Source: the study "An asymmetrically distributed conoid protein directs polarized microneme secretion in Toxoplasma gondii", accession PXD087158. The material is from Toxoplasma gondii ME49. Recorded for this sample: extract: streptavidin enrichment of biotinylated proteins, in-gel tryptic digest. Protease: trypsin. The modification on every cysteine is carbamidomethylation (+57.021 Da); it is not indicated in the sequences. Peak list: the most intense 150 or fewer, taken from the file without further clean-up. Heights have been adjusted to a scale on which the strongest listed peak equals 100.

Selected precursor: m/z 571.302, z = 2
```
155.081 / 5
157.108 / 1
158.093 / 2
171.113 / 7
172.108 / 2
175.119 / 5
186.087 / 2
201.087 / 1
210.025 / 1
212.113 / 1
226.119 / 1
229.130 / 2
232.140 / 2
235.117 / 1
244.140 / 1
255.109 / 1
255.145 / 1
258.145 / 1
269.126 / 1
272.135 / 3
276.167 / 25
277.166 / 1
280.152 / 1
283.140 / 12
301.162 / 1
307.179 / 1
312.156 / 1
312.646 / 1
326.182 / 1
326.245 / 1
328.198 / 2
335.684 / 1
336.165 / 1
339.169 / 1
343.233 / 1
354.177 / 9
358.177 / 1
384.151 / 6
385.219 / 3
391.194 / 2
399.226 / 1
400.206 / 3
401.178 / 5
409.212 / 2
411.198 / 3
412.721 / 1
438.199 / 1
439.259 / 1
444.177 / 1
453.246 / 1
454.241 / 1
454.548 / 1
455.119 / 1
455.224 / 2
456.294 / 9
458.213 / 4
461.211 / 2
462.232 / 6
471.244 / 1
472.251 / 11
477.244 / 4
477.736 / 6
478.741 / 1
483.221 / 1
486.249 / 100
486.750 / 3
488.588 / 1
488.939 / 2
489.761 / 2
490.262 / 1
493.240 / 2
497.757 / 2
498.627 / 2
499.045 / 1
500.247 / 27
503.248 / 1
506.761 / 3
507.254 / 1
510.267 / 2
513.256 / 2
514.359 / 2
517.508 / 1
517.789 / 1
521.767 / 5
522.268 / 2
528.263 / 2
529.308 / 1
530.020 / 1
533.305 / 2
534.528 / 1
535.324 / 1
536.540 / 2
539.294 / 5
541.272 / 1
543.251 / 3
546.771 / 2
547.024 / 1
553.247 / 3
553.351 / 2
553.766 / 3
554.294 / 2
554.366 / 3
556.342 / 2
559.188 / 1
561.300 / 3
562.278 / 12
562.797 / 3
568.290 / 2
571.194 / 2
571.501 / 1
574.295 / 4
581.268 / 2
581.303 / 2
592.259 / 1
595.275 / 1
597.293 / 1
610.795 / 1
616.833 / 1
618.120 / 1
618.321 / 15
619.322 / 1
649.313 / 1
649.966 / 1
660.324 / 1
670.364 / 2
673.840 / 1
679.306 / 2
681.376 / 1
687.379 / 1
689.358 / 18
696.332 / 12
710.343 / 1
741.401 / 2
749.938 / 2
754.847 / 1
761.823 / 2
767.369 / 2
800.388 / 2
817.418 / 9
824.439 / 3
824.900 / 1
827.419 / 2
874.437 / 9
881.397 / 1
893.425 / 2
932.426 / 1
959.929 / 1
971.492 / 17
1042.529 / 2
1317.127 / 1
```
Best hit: VAPGQAGVADTR 99%
Modified residues: none
Elemental formula: C47H80N16O17
Calculated monoisotopic mass: 1140.5887 Da
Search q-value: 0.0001
From protein: Transmembrane protein (TGME49_293320, S8GVI5)
Position in protein: 1731-1742
Species: Toxoplasma gondii
Neutral mass: 1140.589 Da
Residues the ladder does not order: none
Fragment ions: 486.249 -> y10^2; 276.167 -> y2; 689.358 -> y7; 971.492 -> y10; 618.321 -> y6; 283.140 -> int PGQ; 874.437 -> y9; 817.418 -> y8; 354.177 -> int APGQ; 171.113 -> b2; 462.232 -> y4; 477.736 -> y10-NH3^2; 155.081 -> int PG; 521.767 -> y11^2; 175.119 -> y1; 477.244 -> y10-H2O^2; 486.750 -> y10^2 iso1; 561.300 -> y5; 400.206 -> y8-H2O^2; 411.198 -> int PGQAG; 391.194 -> y3; 158.093 -> y1-NH3; 510.267 -> int PGQAGV; 522.268 -> y11^2 iso1; 581.303 -> b7; 409.212 -> y8^2; 186.087 -> int GQ; 800.388 -> y8-NH3; 1042.529 -> y11; 513.256 -> y11-NH3^2; 507.254 -> b6-NH3; 157.108 -> y1-H2O; 307.179 -> b4-H2O; 226.119 -> int APG; 453.246 -> b5; 619.322 -> y6 iso1